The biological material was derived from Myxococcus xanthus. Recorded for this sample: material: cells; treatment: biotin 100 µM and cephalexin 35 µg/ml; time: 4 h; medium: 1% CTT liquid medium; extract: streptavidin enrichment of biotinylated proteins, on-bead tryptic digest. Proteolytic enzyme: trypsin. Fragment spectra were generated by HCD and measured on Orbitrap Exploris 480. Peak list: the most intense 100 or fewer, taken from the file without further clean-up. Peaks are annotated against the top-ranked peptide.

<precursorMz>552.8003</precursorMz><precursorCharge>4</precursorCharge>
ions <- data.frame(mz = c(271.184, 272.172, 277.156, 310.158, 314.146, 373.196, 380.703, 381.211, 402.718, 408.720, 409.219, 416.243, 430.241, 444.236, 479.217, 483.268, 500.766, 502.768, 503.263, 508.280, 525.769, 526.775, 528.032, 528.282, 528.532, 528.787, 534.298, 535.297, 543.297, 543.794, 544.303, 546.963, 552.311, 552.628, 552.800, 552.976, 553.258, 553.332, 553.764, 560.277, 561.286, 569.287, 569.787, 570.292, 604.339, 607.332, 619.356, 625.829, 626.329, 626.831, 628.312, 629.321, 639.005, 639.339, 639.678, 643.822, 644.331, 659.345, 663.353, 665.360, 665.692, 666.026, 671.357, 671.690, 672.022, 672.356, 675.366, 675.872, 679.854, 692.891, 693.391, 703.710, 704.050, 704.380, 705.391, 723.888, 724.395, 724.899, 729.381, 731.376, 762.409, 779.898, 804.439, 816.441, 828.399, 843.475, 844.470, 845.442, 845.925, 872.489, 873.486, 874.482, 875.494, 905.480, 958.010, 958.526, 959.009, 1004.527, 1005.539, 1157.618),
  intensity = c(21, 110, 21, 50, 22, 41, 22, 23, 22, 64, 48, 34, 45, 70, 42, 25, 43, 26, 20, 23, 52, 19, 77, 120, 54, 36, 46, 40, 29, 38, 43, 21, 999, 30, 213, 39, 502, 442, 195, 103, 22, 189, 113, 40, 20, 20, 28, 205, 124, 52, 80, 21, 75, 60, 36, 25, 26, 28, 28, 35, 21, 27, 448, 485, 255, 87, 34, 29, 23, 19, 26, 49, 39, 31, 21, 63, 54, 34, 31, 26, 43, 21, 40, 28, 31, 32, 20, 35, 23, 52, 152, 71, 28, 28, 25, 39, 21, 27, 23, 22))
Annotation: 816.441 is y7, 408.720 is y7++, 444.236 is y8++, 525.769 is y9++, 569.287 is y10++, 625.829 is y11++, 675.366 is y12++, 723.888 is y13++, 845.442 is y15++, 958.010 is y17++, 639.005 is y17+++, 671.357 is y18+++, 703.710 is y19+++, 528.032 is y19++++, 762.409 is b7, 430.241 is b8++, 958.526 is b9, 543.297 is y4-H2O, 560.277 is y10-H2O++, 779.898 is y14-NH3++, 373.196 is b7-NH3++, 552.800 is prec++++, 665.360 is internal PKNEPV, 409.219 is y7++ iso1, 528.282 is y19++++ iso1, 528.532 is y19++++ iso2, 528.787 is y19++++ iso3, 569.787 is y10++ iso1, 570.292 is y10++ iso2, 626.329 is y11++ iso1, 626.831 is y11++ iso2, 639.339 is y17+++ iso1, 639.678 is y17+++ iso2, 671.690 is y18+++ iso1, 672.022 is y18+++ iso2, 672.356 is y18+++ iso3, 675.872 is y12++ iso1, 704.050 is y19+++ iso1, 704.380 is y19+++ iso2, 724.395 is y13++ iso1, 724.899 is y13++ iso2
Ranking: {"VPPPKNEPVLSYAPGTTERR": "99%"}
Formula: C98H158N28O30
Calculated mass: 2207.1699 Da
Precursor mass error: +1.0 ppm
Matched intensity: 48%
Backbone bonds with an ion: 11 of 19
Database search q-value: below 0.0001
From protein: L-glutamate gamma-semialdehyde dehydrogenase (BHS09_29475, A0AAE6G4I2)
Residues: 8-27
Protein's organism: Myxococcus xanthus
Precursor neutral mass: 2207.172 Da